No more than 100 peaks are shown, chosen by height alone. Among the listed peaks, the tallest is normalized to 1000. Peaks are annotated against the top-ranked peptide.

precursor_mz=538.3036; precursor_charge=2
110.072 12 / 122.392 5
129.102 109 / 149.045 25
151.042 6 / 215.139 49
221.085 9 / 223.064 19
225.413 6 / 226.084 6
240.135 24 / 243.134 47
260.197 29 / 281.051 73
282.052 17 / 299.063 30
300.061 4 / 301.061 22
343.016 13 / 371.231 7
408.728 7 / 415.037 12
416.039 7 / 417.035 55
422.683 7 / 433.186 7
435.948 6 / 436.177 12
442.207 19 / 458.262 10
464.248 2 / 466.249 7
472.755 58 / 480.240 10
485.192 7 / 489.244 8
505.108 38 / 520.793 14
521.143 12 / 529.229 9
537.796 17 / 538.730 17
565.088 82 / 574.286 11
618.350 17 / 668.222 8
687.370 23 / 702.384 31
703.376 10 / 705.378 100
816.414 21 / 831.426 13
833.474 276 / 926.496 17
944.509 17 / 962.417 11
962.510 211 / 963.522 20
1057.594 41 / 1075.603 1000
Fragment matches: y2 260.197; y5 618.350; y6 705.378; y7 833.474; y8 962.510; b2 243.134; b3 371.231; b4 458.262; b6 687.370; b7 816.414; b8 944.509; b8++ 472.755; y7-NH3++ 408.728; b8-H2O 926.496; b8-NH3++ 464.248; a2 215.139; precursor 1075.603
Match: IEKSTQEKL
Confidence: 0.99
Runners-up: none
Formula: C46H82N12O17; Theoretical neutral mass: 1074.5921 Da; Matched intensity: 68%; Backbone bonds with an ion: 7 of 8; Protein match: Serine/threonine-protein kinase tousled-like 1 (TLK1, Q9UKI8); Order not shown by the fragments: T5-Q6

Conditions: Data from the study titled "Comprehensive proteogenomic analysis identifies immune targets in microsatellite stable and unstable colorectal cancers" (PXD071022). Origin (species): Homo sapiens. Conditions of this sample: material: primary tumor tissue (large intestine); clinical group: colorectal adenocarcinoma; extract: HLA class I peptides (W6/32 immunoprecipitation). These peptides were analyzed without prior protease digestion. Recorded on Orbitrap Ascend.